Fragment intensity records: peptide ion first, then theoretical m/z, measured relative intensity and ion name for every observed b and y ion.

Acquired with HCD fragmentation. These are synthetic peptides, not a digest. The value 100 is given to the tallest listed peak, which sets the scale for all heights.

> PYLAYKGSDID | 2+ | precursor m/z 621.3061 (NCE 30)
134.045	13	y1
247.129	12	y2
261.123	100	b2
374.207	34	b3
440.732	3	b8++
445.245	13	b4
498.245	27	b9++
554.787	7	b10++
608.308	7	b5
634.304	20	y6
793.424	2	b7
797.368	26	y7
868.405	47	y8
880.456	2	b8
981.489	67	y9
995.483	22	b9
1108.567	3	b10
1144.552	23	y10

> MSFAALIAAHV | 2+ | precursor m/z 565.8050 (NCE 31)
219.080	46	b2
255.145	70	y2
326.182	29	y3
366.148	30	b3
397.219	61	y4
437.185	16	b4
456.769	7	y9++
508.222	8	b5
510.303	67	y5
621.307	7	b6
623.388	61	y6
694.425	100	y7
765.462	75	y8
912.530	51	y9
999.562	41	y10

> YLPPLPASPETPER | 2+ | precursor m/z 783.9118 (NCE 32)
175.119	2	y1
277.155	3	b2
492.243	8	y9++
502.262	3	y4
548.785	2	y10++
597.312	2	y11++
645.838	100	y12++
728.357	4	y6
815.389	3	y7
886.427	2	y8
983.479	30	y9
1096.563	3	y10
1193.616	11	y11
1290.669	6	y12

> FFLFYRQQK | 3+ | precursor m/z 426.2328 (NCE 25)
147.113	3	y1
295.144	7	b2
361.701	3	y5++
408.228	1	b3
435.235	23	y6++
491.777	100	y7++
559.331	2	y4
565.311	58	y8++
722.394	8	y5
869.463	8	y6

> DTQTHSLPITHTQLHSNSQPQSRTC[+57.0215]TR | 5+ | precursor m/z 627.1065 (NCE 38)
175.119	100	y1
217.082	37	b2
345.140	12	b3
446.188	11	b4
503.248	68	y8++
537.245	25	y4
567.278	18	y9++
583.247	16	b5
610.794	23	y10++
634.306	33	y16+++
667.815	51	y11++
670.279	35	b6
679.993	22	y17+++
711.331	97	y12++
779.861	95	y13++
780.378	70	y6
783.363	45	b7
784.716	18	b21+++
836.403	55	y14++
880.416	12	b8
900.432	38	y15++
950.956	51	y16++
1019.485	16	y17++

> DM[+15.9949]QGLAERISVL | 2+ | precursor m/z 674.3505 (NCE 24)
132.102	11	y1
231.170	46	y2
263.070	61	b2
318.202	17	y3
391.128	37	b3
431.286	9	y4
448.150	34	b4
459.211	24	b8++
515.753	34	b9++
543.319	13	y10++
559.269	77	b10++
561.234	34	b5
587.388	32	y5
608.803	63	b11++
616.837	9	y11++
632.271	14	b6
716.430	44	y6
761.313	9	b7
787.467	100	y7
900.551	21	y8
917.415	14	b8
957.573	66	y9
1030.499	30	b9
1085.631	41	y10
1117.531	34	b10
1216.599	7	b11

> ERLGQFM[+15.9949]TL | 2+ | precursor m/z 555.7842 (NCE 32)
132.102	18	y1
233.150	55	y2
286.151	16	b2
292.661	3	b5++
366.195	10	b6++
380.185	6	y3
399.235	3	b3
439.713	9	b7++
456.257	10	b4
490.237	3	b8++
527.253	2	y4
584.315	73	b5
731.383	100	b6
825.417	1	y7
878.419	49	b7
979.467	9	b8

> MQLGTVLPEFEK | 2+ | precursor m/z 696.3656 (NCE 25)
147.113	7	y1
260.106	100	b2
276.155	2	y2
373.190	26	b3
423.224	4	y3
430.212	4	b4
531.260	4	b5
630.328	6	b6
630.845	6	y11++
649.319	46	y5
743.412	4	b7
762.403	27	y6
861.472	20	y7
962.519	13	y8
1019.541	61	y9
1132.625	76	y10
1260.683	2	y11

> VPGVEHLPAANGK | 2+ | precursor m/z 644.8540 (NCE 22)
147.113	2	y1
197.128	5	b2
204.134	7	y2
254.150	4	b3
318.177	5	y3
353.218	10	b4
389.214	3	y4
404.227	2	y8++
468.749	2	y9++
482.261	11	b5
518.283	3	y10++
543.291	2	b11++
546.793	41	y11++
557.304	29	y6
571.801	4	b12++
595.320	100	y12++
619.320	7	b6
670.388	10	y7
732.404	23	b7
807.447	13	y8
900.494	2	b9
936.490	13	y9
971.531	4	b10
1085.574	5	b11
1092.580	7	y11
1142.595	2	b12
1189.632	1	y12

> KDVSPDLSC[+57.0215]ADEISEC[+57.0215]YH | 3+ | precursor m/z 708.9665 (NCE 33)
156.077	100	y1
244.129	6	b2
319.140	29	y2
321.658	2	b6++
343.198	12	b3
378.200	5	b7++
404.668	1	y6++
421.716	5	b8++
430.230	19	b4
479.171	26	y3
594.764	1	b11++
608.213	14	y4
642.309	38	b6
695.245	72	y5
755.393	22	b7
808.329	21	y6
842.425	13	b8
937.372	6	y7
1002.456	6	b9
1052.399	9	y8
1073.493	4	b10
1123.436	5	y9
1188.520	6	b11
1283.467	1	y10
1317.563	6	b12

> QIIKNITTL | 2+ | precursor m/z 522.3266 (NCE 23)
132.102	40	y1
233.150	100	y2
242.150	23	b2
334.197	16	y3
355.234	5	b3
689.419	19	y6
710.456	7	b6
802.503	47	y7
811.504	29	b7

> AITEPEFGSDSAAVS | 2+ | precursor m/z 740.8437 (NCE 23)
106.050	3	y1
205.118	47	y2
276.155	5	y3
286.176	12	b3
347.193	3	y4
415.219	32	b4
636.284	9	y7
641.314	11	b6
693.305	8	y8
788.383	14	b7
840.373	5	y9
845.404	3	b8
932.436	5	b9
1047.463	3	b10
1066.469	23	y11
1134.495	8	b11
1205.532	19	b12
1276.569	100	b13

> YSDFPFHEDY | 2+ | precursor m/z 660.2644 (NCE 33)
182.081	12	y1
251.103	30	b2
297.108	4	y2
366.130	49	b3
404.169	6	y6++
426.151	2	y3
477.703	3	y7++
513.198	2	b4
563.210	76	y4
610.251	1	b5
710.278	16	y5
807.331	100	y6
894.378	2	b7
954.399	37	y7
1023.421	1	b8
1069.426	22	y8
1138.448	10	b9
1156.458	34	y9

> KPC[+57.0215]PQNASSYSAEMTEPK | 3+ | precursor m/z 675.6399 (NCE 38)
147.113	18	y1
226.155	33	b2
244.166	100	y2
306.152	2	b5++
363.174	10	b6++
373.208	6	y3
386.186	18	b3
398.692	7	b7++
474.256	15	y4
605.296	21	y5
611.297	24	b5
725.340	32	b6
734.339	25	y6
796.377	17	b7
805.376	26	y7
883.409	10	b8
892.408	45	y8
970.441	17	b9
1055.471	9	y9
1142.503	8	y10
1229.535	4	y11